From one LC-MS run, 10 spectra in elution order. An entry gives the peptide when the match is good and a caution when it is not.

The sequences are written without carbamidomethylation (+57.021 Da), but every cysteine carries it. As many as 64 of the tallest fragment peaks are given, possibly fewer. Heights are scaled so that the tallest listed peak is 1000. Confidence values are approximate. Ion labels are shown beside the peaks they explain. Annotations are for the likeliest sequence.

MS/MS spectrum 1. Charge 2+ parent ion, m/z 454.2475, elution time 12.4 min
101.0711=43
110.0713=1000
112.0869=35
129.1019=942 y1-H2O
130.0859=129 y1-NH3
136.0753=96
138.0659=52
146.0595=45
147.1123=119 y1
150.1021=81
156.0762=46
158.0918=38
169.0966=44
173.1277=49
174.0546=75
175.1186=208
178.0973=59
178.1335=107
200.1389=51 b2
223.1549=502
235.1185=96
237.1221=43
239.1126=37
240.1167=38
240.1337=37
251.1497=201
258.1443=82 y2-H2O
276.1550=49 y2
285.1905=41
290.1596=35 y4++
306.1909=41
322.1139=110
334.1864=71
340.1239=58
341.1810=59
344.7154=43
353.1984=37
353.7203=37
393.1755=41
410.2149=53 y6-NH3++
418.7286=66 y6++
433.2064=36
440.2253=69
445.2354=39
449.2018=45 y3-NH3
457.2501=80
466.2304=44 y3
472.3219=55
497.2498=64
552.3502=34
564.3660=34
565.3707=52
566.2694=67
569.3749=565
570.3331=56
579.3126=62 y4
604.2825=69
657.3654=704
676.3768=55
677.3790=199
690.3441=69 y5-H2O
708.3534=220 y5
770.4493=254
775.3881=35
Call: AKELW(kyn)EK, probability 0.40; alternatively something else, probability 0.60

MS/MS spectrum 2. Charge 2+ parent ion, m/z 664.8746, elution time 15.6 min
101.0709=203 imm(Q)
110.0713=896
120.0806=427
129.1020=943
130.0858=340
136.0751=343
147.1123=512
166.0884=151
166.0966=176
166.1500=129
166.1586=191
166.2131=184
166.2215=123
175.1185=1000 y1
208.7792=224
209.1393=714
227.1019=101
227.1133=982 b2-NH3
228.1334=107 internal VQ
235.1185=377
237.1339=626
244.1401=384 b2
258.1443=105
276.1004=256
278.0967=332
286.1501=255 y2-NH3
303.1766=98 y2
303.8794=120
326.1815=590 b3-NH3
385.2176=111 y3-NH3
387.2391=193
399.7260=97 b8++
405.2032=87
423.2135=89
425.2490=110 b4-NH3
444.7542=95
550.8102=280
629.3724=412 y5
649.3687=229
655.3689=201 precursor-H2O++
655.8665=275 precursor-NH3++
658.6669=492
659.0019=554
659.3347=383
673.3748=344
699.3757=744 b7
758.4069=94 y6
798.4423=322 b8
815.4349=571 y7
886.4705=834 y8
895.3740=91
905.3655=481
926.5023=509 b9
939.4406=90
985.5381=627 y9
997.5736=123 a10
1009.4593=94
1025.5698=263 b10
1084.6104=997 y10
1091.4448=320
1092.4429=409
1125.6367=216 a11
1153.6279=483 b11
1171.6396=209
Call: SRVVAGEVQVQR via the M+1 peak, probability 0.99
From protein: Immunoglobulin superfamily member 8 (IGSF8, Q969P0)
Position in protein: 93-104
Order taken from the database: S1-R2

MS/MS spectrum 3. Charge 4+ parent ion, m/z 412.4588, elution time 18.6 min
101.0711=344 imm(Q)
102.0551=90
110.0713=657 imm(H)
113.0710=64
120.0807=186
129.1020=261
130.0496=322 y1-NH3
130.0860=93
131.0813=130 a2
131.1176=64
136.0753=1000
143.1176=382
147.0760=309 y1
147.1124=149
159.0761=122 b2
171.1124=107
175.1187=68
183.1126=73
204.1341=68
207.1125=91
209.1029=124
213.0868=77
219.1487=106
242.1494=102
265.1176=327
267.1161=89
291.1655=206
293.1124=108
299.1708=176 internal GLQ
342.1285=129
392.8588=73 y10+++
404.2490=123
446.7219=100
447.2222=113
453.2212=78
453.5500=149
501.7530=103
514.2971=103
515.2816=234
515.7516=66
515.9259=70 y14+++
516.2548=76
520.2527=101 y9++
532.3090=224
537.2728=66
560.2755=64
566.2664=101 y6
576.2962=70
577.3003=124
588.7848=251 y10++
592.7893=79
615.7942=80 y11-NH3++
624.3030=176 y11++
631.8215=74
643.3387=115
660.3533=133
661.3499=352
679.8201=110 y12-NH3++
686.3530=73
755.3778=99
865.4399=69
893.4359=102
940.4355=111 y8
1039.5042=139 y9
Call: TGLQAHVW(diox)RPGAGHQ, probability 0.85; alternatively something else, probability 0.15
From protein: Synaptopodin 2-like protein (SYNPO2L, Q9H987)
Position in protein: 963-977
Order taken from the database: L3-Q4, W8-R9, P10-H14

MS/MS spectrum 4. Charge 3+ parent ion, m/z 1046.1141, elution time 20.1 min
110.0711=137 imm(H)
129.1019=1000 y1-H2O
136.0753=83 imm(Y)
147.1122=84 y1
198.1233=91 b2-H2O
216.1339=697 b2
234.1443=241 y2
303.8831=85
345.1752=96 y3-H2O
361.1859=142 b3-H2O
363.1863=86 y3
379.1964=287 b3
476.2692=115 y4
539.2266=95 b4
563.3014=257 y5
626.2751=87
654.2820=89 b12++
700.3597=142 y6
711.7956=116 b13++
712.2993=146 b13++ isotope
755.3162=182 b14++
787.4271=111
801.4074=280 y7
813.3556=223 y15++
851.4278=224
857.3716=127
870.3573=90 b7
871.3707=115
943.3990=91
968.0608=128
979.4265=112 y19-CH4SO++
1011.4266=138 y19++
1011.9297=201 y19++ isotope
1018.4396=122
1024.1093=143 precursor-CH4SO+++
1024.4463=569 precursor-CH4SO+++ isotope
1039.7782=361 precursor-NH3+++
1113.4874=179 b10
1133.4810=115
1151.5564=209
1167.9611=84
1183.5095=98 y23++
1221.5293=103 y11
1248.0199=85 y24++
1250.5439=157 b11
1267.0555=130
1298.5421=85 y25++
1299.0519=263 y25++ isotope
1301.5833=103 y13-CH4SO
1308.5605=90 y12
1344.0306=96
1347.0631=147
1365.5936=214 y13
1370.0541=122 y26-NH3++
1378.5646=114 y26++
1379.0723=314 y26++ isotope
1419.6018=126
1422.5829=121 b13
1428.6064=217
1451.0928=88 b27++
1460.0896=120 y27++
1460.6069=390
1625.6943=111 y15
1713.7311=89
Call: SKYCTETSGVHGDSPYGSGTM(ox)DTHSLESK via the M+2 peak, probability 0.99
From protein: Supervillin (SVIL, O95425)
Position in protein: 73-101
Order taken from the database: S1-K2, S8-V10, P15-Y16, G19-D22

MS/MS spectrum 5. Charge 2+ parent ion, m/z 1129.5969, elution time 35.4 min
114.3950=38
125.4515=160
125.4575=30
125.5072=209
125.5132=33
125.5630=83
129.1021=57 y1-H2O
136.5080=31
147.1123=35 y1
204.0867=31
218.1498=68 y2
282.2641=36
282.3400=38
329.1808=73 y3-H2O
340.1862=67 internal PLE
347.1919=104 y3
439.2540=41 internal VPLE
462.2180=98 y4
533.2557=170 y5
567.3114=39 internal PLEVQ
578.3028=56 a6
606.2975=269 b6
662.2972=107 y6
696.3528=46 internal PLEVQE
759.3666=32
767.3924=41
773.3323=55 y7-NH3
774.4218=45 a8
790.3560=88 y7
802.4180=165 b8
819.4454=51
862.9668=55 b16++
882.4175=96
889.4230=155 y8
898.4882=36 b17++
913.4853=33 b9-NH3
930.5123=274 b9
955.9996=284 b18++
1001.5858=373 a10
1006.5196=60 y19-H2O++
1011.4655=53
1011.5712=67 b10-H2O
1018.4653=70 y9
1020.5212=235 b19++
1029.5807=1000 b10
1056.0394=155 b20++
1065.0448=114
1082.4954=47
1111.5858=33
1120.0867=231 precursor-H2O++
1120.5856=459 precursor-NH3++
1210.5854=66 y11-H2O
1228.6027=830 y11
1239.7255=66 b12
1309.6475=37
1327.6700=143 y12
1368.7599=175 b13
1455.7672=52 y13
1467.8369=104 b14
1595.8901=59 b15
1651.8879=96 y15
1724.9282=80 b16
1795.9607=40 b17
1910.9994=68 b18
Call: RAASGYPVKVPLEVQEADEAK via the M+1 peak, probability 0.99
From protein: Valine--tRNA ligase (VARS1, P26640)
Position in protein: 1222-1242
Order taken from the database: R1-Y6, P7-V8, P11-L12

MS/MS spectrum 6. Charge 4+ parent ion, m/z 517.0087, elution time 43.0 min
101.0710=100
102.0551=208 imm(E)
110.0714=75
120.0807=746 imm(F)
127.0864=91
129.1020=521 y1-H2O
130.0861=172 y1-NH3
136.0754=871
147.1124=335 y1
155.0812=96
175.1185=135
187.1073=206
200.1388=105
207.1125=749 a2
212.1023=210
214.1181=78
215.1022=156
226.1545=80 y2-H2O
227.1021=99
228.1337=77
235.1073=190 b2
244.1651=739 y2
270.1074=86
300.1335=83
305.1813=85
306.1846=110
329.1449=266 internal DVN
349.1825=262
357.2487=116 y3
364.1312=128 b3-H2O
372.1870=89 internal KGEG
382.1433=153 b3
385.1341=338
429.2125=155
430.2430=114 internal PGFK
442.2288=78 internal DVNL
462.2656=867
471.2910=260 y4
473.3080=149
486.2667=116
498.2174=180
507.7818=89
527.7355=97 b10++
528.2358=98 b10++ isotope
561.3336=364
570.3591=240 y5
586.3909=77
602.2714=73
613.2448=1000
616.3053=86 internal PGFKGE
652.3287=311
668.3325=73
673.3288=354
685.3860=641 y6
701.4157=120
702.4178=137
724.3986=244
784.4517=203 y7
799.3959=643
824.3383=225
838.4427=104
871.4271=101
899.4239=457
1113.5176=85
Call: FSM(ox)PGFKGEGPEVDVNLPK via the M+1 peak, probability 0.99
From protein: Neuroblast differentiation-associated protein AHNAK (AHNAK, Q09666)
Order taken from the database: F1-S2, P4-G10, P11-E12

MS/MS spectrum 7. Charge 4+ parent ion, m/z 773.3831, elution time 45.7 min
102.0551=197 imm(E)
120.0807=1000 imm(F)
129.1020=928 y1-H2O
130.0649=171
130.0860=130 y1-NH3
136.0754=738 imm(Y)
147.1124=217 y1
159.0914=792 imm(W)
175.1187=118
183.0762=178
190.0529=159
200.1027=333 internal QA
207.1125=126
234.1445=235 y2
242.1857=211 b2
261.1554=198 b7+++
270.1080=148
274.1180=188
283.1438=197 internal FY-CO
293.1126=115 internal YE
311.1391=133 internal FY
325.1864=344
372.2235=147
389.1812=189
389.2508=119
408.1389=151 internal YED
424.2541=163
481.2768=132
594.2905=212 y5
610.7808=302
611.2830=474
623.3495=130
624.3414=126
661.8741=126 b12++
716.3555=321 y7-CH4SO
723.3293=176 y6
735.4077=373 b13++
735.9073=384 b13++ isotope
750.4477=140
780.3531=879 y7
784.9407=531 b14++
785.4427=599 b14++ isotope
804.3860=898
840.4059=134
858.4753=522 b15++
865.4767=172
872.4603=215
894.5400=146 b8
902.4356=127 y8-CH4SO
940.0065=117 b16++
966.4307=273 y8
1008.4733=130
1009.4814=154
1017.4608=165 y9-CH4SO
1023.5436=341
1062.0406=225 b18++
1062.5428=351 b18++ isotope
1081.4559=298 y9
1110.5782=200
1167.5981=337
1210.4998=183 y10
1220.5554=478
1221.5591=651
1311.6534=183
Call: LKKPDQAIKGDQFVFYEDWGENM(ox)VSK via the M+2 peak, probability 0.99
From protein: Acylamino-acid-releasing enzyme (APEH, P13798)
Position in protein: 194-219
Order taken from the database: L1-K2, K3-A7, K9-Q12, N22-V24

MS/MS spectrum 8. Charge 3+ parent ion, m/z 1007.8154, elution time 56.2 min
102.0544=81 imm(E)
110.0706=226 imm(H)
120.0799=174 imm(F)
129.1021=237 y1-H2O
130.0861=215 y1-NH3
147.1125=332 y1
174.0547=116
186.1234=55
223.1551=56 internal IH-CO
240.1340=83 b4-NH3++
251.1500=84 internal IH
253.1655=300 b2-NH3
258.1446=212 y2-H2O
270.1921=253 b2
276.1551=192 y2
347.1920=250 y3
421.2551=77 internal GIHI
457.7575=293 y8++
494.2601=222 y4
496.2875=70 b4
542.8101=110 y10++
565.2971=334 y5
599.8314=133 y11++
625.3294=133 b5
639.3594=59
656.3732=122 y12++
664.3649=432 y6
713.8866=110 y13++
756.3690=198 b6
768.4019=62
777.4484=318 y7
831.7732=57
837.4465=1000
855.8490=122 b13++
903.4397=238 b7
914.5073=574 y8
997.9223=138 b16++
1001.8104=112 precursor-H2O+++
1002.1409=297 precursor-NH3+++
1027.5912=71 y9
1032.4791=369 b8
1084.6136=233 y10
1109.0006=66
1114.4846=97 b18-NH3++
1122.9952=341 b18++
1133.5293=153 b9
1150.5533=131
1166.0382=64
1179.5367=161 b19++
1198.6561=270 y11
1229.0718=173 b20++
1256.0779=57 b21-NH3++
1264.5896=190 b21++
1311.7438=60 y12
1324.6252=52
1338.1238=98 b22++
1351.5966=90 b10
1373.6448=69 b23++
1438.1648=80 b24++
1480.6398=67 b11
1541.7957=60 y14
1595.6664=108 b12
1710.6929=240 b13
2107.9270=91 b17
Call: LRPEEMFETW(diox)EDDLNGIHIVAFAEK, probability 0.90
From protein: Calsequestrin-2 (CASQ2, O14958)
Position in protein: 252-276
Order taken from the database: L1-R2, P3-E4

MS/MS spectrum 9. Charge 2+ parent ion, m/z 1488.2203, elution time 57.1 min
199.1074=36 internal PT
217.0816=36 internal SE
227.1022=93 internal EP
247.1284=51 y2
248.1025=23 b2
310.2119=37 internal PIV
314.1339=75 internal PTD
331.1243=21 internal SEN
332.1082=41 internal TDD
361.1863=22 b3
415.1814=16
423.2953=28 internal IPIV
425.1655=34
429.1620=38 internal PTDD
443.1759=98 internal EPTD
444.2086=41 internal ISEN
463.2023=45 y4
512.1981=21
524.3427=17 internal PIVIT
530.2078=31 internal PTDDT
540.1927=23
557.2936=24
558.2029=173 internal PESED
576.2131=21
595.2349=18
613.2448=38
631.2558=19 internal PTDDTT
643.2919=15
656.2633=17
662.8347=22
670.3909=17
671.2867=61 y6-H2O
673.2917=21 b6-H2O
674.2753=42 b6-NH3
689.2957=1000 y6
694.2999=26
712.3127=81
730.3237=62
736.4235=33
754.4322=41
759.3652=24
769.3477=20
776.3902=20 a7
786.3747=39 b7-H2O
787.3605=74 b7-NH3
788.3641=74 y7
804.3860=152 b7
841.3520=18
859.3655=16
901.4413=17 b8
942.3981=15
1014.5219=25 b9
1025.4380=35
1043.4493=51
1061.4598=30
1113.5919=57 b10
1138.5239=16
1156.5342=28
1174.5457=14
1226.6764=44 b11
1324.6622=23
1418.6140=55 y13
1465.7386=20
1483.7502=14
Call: GW(kyn)ISENIPIVITTEPTDDTTVPESEDL, probability 0.40; alternatively something else, probability 0.60

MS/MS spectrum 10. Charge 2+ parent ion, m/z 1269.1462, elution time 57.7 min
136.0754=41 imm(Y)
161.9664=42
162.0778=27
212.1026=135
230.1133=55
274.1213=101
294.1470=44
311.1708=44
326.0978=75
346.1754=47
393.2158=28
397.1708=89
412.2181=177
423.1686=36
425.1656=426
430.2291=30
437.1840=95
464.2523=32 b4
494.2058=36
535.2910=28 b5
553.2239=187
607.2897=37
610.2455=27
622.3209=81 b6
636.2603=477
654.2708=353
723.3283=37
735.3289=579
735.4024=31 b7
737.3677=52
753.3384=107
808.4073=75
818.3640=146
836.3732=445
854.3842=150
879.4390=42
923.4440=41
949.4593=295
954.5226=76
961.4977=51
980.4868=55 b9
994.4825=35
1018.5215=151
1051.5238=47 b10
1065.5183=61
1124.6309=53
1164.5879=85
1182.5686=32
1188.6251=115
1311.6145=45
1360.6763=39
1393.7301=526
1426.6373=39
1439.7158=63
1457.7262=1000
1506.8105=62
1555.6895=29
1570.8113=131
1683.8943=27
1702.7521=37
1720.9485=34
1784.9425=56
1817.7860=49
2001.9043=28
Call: VIHNASIMNAEAAGGYRYISLER via the M+2 peak, probability 0.35; alternatively something else, probability 0.65

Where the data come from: Sample from Homo sapiens. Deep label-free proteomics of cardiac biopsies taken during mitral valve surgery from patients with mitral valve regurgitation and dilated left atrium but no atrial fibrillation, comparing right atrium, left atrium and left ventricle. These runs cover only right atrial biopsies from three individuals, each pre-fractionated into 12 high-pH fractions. The sample: material: right atrium biopsy; clinical group: mitral valve regurgitation; fraction: 11. Peptides were produced with trypsin as the protease. Instrument: Q Exactive, HCD.